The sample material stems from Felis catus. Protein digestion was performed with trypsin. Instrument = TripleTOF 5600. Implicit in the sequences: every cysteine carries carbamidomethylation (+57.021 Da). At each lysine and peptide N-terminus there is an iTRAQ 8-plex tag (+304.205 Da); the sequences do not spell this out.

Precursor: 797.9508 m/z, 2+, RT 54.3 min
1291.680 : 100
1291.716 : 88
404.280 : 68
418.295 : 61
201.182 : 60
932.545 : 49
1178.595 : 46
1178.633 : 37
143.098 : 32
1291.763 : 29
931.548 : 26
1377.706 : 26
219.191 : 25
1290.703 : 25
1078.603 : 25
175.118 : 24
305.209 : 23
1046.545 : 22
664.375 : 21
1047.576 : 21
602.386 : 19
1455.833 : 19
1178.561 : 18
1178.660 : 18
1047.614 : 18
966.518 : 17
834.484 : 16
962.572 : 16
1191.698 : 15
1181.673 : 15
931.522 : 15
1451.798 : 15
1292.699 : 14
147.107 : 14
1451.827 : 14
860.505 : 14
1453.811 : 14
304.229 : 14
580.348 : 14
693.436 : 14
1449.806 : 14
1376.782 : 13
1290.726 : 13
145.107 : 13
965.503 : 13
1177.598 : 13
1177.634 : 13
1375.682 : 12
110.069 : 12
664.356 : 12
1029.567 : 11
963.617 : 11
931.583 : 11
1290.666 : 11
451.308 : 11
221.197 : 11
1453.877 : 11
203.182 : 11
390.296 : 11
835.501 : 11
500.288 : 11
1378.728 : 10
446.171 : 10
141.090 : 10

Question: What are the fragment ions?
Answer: y_1 +R = 175.118 | y_7 = 860.505 | y_8 +A = 931.548 | y_10 +MD = 1177.598 | b_1 +L = 418.295 | b_3 +MD = 664.356 | b_5 +AV = 834.484 | b_6 +M = 965.503 | b_7 +L = 1078.603 | y_4-NH3 = 500.288 | a_1 = 390.296 | intact tag = 305.209

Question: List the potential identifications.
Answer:
  LMDAVMLQLTR 0.99